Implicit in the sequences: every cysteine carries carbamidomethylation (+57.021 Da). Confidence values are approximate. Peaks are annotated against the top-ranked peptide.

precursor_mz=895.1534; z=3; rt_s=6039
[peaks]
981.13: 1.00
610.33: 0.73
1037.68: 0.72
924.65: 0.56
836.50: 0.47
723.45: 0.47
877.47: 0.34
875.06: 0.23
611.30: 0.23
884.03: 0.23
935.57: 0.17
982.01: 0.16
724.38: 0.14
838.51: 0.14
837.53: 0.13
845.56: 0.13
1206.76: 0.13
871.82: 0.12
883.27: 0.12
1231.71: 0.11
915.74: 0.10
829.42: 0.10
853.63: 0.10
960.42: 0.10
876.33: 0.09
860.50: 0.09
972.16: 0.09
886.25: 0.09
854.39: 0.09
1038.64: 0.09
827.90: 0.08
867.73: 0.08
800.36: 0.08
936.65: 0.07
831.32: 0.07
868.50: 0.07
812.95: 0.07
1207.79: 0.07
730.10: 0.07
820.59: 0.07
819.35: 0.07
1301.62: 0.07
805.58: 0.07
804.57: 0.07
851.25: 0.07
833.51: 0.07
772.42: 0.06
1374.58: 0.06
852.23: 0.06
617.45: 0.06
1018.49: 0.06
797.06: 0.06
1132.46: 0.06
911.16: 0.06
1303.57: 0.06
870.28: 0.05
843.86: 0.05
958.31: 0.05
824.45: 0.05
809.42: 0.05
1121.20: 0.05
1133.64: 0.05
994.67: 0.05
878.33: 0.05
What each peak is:
- 610.33: y6
- 723.45: y7 +I
- 836.50: y8 +I
- 935.57: y9 +V
- 831.32: b8
- 960.42: b9 +E
- 875.06: b17++
- 924.65: b18++ +V
- 981.13: b19++ +I
- 1037.68: b20++ +I
- 1206.76: b24++
- 853.63: y17-H2O++
- 972.16: b19-H2O++
- 611.30: y6 iso1
- 724.38: y7 iso1
- 837.53: y8 iso1
- 936.65: y9 iso1
Ranked matches:
* GFLGQSQLESALTGMDLVIIPAGIPR, 90%
Mods: none | Precursor mass error: -1.2 ppm | Matched intensity: 57% | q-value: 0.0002 | Observed mass: 2682.438 Da

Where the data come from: The proteins were cleaved with trypsin. Fragmented by CID. MS2 resolution: low (0.5 m/z tolerance).